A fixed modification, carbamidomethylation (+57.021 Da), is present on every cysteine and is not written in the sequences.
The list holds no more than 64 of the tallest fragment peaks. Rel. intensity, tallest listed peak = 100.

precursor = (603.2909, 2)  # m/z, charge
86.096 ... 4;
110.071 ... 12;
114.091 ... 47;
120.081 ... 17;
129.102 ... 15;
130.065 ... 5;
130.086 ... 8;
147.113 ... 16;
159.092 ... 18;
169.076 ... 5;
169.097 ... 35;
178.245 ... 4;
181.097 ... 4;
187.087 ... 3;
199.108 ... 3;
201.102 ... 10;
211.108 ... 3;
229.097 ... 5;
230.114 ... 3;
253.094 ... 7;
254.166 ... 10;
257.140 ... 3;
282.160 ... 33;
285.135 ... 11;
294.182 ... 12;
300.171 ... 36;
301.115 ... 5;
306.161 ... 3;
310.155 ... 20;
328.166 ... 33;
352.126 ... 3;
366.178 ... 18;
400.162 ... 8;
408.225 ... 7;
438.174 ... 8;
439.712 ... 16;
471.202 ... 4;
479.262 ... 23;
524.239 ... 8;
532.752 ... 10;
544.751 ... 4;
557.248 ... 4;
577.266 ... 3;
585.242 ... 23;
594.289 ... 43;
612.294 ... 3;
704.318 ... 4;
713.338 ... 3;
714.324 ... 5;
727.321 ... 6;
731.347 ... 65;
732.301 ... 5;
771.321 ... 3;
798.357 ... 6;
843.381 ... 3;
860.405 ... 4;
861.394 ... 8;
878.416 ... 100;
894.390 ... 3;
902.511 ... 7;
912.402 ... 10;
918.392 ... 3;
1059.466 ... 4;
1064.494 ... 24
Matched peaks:
147.113 y1 +K
294.182 y2 +F
408.225 y3 +N
479.262 y4 +A
594.289 y5 +D
731.347 y6 +H
366.178 y6++
878.416 y7 +F
439.712 y7++
1064.494 y8 +W
532.752 y8++
328.166 b2 +[+42.0106]-VW
612.294 b4 +FH
727.321 b5 +D
798.357 b6 +A
912.402 b7 +N
1059.466 b8 +F
129.102 y1-H2O
130.086 y1-NH3
577.266 y5-NH3
713.338 y6-H2O
714.324 y6-NH3
860.405 y7-H2O
861.394 y7-NH3
524.239 y8-NH3++
310.155 b2-H2O
894.390 b7-H2O
114.091 a1
300.171 a2
253.094 int HD
257.140 int FH-CO
285.135 int FH
301.115 int DAN
400.162 int FHD
438.174 int HDAN
471.202 int FHDA
110.071 imm H
120.081 imm F
159.092 imm W
Suggested sequence: [+42.0106]-VWFHDANFK (prob. 85%) / something else (prob. 15%)
Calculated monoisotopic mass: 1204.5665 Da
Mass error: +0.6 ppm
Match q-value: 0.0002
Measured neutral mass: 1204.567 Da
Stretches of unproven order: none

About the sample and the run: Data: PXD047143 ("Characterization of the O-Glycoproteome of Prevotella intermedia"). Sample source (organism): Prevotella intermedia ATCC 25611 = DSM 20706. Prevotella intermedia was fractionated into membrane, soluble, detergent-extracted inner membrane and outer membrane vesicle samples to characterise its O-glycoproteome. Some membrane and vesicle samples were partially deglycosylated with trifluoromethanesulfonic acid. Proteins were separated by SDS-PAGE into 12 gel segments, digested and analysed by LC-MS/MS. Sample conditions: strain: ATCC 25611. Digestion: trypsin. The data come from Orbitrap Fusion Lumos.